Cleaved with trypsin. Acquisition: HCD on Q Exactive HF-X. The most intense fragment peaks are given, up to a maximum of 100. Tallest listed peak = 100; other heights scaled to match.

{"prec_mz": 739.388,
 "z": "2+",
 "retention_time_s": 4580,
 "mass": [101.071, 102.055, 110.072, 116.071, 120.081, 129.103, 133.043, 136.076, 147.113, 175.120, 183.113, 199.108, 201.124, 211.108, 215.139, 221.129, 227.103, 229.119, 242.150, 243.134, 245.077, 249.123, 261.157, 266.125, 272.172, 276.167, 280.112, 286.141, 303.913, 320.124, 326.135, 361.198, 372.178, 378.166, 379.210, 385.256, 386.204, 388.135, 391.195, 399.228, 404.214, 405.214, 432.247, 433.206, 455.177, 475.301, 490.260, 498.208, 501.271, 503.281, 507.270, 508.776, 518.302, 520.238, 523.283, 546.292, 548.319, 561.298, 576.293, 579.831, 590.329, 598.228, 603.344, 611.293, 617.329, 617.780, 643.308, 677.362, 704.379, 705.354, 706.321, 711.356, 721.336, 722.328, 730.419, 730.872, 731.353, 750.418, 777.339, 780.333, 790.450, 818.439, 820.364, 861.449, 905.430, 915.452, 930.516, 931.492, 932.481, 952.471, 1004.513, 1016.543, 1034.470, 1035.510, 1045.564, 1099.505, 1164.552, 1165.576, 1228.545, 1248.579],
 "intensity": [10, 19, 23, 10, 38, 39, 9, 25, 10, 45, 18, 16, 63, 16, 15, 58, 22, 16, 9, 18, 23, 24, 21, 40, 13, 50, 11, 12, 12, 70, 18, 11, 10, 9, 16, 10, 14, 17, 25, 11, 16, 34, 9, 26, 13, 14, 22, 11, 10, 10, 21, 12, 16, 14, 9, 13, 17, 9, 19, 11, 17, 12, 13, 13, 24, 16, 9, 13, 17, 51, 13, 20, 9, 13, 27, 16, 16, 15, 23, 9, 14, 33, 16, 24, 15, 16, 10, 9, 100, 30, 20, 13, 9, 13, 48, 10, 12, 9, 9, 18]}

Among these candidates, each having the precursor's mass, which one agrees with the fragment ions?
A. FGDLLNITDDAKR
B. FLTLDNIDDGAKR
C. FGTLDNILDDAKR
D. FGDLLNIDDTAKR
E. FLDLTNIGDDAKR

It is D, FGDLLNIDDTAKR. How many b and y ions match? 10 for A, 5 for B, 1 for C, 12 for D and 3 for E.

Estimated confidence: 99%
Fragment ions:
Imm-F	120.081
y1	175.120
int(GDL)	286.141
b3	320.124
int(GDLL)	399.228
a4	405.214
b4	433.206
y4	475.301
a5	518.302
y9(2+)	523.283
b5	546.292
y10(2+)	579.831
y5	590.329
b6-NH3	643.308
y6	705.354
p-NH3(2+)	730.872
y7	818.439
y8-NH3	915.452
y8	932.481
y9	1045.564